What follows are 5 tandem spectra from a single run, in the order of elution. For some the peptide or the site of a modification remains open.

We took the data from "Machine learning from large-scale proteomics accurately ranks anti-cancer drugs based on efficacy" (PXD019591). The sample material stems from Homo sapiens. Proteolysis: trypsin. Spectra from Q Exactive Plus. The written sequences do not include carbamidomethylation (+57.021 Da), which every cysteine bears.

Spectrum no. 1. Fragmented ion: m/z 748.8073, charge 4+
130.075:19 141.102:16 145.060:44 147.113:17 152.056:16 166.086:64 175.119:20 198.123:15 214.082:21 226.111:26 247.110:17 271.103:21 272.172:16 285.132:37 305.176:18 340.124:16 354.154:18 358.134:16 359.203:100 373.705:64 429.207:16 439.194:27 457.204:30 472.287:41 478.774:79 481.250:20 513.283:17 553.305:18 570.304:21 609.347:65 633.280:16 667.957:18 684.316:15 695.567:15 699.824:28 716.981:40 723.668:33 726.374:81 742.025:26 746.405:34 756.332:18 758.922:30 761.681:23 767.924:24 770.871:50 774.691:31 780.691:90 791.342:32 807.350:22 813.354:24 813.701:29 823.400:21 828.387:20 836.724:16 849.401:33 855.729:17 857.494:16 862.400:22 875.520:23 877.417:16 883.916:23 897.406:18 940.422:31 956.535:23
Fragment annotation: -
What it could be: unassigned

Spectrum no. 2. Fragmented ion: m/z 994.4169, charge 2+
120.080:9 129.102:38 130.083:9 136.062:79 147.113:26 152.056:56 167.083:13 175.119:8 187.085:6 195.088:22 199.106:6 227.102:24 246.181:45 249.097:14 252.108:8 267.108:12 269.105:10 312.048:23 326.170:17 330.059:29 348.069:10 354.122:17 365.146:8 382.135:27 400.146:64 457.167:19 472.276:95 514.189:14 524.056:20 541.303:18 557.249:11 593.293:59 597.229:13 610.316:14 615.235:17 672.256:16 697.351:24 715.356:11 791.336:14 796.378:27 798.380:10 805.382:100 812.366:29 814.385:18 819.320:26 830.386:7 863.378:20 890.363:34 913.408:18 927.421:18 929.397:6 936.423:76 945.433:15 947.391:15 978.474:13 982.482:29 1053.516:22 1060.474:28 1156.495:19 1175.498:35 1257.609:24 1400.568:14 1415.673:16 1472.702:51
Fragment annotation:
y1 +K: 147.113
y2 +V: 246.181
y4 +PE: 472.276
y17++: 863.378
b3 +MMH: 400.146
b4 +G: 457.167
b5 +G: 514.189
b6 +T: 615.235
b7 +G: 672.256
b8 +F: 819.320
b9 +A: 890.363
b10 +G: 947.391
b11 +I: 1060.474
b12 +D: 1175.498
y1-H2O: 129.102
y5-H3PO4: 541.303
y7-H3PO4: 715.356
y8-H3PO4: 830.386
y17-H3PO4++: 814.385
b3-H2O: 382.135
b6-H2O: 597.229
a8: 791.336
parent-H3PO4++: 945.433
int HGG: 252.108
int PEV: 326.170
imm F: 120.080
What it could be:
* MMHGGTGFAGIDSSS[Phospho]PEVK	more likely than not, 75%
* MMHGGTGFAGIDS[Phospho]SSPEVK	less likely, 15%
* MMHGGTGFAGIDSS[Phospho]SPEVK	less likely, 10%

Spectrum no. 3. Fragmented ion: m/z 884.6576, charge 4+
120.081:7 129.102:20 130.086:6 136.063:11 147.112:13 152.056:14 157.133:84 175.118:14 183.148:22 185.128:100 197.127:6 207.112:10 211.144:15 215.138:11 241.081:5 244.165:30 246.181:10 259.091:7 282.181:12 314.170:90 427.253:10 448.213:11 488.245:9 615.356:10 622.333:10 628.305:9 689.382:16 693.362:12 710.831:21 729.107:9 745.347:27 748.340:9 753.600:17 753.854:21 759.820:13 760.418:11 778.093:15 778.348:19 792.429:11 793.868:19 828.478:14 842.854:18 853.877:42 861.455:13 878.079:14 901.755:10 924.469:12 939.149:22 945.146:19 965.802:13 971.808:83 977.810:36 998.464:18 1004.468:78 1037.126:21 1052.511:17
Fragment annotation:
y1 +R: 175.118
y4 +GSE: 448.213
y7 +PAE: 745.347
y13++: 759.820
y27+++: 1037.126
b2 +AL: 185.128
b3 +E: 314.170
b4 +L: 427.253
y13-H3PO4++: 710.831
y15-H3PO4++: 842.854
b16-H3PO4++: 828.478
a2: 157.133
int PLA: 282.181
What it could be:
* ALELPLAASSIPRPRT[Phospho]PS[Phospho]PESHRS[Phospho]PAEGSER	about even, 45%
* ALELPLAAS[Phospho]SIPRPRTPS[Phospho]PESHRS[Phospho]PAEGSER	less likely, 15%
* ALELPLAASS[Phospho]IPRPRTPS[Phospho]PESHRS[Phospho]PAEGSER	less likely, 15%
* ALELPLAASSIPRPRT[Phospho]PS[Phospho]PES[Phospho]HRSPAEGSER	less likely, 10%
* none of these	less likely, 15%

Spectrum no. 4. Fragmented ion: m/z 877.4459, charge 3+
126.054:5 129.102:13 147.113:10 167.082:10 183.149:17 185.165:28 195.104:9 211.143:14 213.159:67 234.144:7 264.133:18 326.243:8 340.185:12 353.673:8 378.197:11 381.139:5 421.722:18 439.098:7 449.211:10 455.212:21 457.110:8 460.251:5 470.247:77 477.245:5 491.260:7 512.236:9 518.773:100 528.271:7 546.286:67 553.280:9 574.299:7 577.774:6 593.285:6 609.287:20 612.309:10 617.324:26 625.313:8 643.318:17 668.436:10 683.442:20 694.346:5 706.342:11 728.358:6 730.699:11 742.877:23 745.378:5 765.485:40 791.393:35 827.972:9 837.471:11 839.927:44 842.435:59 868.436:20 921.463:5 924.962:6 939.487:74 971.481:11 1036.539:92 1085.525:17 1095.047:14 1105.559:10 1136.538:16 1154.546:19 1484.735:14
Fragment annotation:
y1 +K: 147.113
y6: 668.436
y7 +P: 765.485
b7: 683.442
b16++: 842.435
y1-H2O: 129.102
y17-H3PO4++: 924.962
What it could be:
* KASLVALPEQTASEEET[Phospho]PPPLLTK picked at isotope +1	less likely, 15%
* KASLVALPEQ[Deamidated]TASEEET[Phospho]PPPLLTK	less likely, 10%
* SLSQHYGRRSVHIEVLCTLCSK	less likely, 5%
* KASLVALPEQTAS[Phospho]EEETPPPLLTK picked at isotope +1	less likely, 5%
* none of these	more likely than not, 65%

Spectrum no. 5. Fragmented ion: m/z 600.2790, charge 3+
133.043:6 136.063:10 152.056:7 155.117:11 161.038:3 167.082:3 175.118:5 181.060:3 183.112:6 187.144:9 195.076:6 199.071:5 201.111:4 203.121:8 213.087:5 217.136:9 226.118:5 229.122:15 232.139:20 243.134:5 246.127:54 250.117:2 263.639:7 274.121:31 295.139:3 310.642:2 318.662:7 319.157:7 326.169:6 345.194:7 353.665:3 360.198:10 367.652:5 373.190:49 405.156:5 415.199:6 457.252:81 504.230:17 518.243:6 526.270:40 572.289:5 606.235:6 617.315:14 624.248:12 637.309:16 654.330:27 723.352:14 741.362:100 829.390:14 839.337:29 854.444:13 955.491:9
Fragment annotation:
y1 +R: 175.118
y2 +G: 232.139
y3 +Q: 360.198
y4 +P: 457.252
y5 +S[Phospho]: 624.248
y7 +SQ: 839.337
b2 +CL: 274.121
b3 +V: 373.190
b4 +M: 504.230
b5 +L: 617.315
y5-H3PO4: 526.270
y5-H2O: 606.235
y5-H3PO4++: 263.639
y6-H3PO4: 654.330
y6-H2O++: 367.652
y7-H3PO4: 741.362
y8-H3PO4: 854.444
y9-H3PO4: 955.491
b7-H2O: 829.390
a1: 133.043
a2: 246.127
a3: 345.194
int PQ: 226.118
int LE: 243.134
What it could be:
* CLVMLETLSQS[Phospho]PQGR	almost certain, 99%